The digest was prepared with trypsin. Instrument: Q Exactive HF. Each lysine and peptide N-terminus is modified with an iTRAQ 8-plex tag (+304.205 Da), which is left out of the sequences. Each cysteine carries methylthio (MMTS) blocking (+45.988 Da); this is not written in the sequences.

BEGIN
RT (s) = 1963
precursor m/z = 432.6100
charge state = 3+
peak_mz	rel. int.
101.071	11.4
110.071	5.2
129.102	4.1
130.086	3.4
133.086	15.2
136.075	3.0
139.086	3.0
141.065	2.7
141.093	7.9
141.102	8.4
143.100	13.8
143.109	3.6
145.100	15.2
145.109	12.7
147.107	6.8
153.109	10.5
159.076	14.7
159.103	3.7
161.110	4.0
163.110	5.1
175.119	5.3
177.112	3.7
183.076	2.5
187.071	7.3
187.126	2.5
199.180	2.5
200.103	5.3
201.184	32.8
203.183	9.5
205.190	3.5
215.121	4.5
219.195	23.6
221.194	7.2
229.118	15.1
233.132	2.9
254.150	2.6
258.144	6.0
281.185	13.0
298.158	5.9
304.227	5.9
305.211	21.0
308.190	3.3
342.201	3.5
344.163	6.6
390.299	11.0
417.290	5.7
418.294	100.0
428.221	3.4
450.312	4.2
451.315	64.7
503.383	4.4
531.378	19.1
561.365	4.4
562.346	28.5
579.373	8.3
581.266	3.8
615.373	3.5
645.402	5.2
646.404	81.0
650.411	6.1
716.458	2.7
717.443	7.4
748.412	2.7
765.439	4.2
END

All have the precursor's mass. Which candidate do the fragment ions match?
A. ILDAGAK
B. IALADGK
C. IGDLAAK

Option A.

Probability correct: 0.98
Assigned peaks: 451.315 (y1); 579.373 (y3); 650.411 (y4); 765.439 (y5); 418.294 (b1); 531.378 (b2); 646.404 (b3); 717.443 (b4); 561.365 (y3-H2O); 562.346 (y3-NH3); 748.412 (y5-NH3); 390.299 (a1); 503.383 (a2); 159.076 (internal DA-CO); 187.071 (internal DA); 200.103 (internal AGA); 229.118 (internal LD); 305.211 (intact tag)